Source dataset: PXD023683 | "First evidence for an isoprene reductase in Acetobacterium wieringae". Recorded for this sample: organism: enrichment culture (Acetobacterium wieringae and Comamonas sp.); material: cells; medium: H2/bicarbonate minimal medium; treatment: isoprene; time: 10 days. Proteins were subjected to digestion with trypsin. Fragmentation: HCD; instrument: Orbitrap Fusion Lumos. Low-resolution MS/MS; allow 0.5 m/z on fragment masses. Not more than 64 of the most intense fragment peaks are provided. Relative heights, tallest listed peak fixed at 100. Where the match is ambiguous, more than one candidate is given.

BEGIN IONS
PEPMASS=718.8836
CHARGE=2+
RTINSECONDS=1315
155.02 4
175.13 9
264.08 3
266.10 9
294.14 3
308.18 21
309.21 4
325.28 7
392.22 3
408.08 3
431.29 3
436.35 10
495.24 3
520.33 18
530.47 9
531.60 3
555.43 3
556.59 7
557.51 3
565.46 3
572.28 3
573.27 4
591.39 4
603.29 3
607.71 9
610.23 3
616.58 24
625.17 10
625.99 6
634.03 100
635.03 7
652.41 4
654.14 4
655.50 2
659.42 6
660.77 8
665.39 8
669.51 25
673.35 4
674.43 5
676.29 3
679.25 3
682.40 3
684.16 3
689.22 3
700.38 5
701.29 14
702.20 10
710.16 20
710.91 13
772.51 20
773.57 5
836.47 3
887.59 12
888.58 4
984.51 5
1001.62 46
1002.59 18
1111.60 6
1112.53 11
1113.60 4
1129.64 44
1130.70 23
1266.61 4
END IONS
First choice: VAHQNDLEVQKR
Estimated confidence: very strong
Other candidates: n/a
Calculated monoisotopic mass: 1435.7532 Da; Mass error: -0.4 ppm; Explained intensity: 62%; Bond coverage: 10 of 11; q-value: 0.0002; Stretches of unproven order: Q10-K11
Annotated peaks: 175.13 [y1], 308.18 [b3], 431.29 [y3], 436.35 [b4], 530.47 [y4], 531.60 [y4 M+1], 565.46 [y9²⁺], 634.03 [y10²⁺], 659.42 [y5], 665.39 [b6], 669.51 [y11²⁺], 710.16 [precursor-H2O²⁺], 772.51 [y6], 773.57 [y6 M+1], 887.59 [y7], 888.58 [y7 M+1], 984.51 [y8-NH3], 1001.62 [y8], 1002.59 [y8 M+1], 1111.60 [y9-H2O], 1129.64 [y9], 1130.70 [y9 M+1]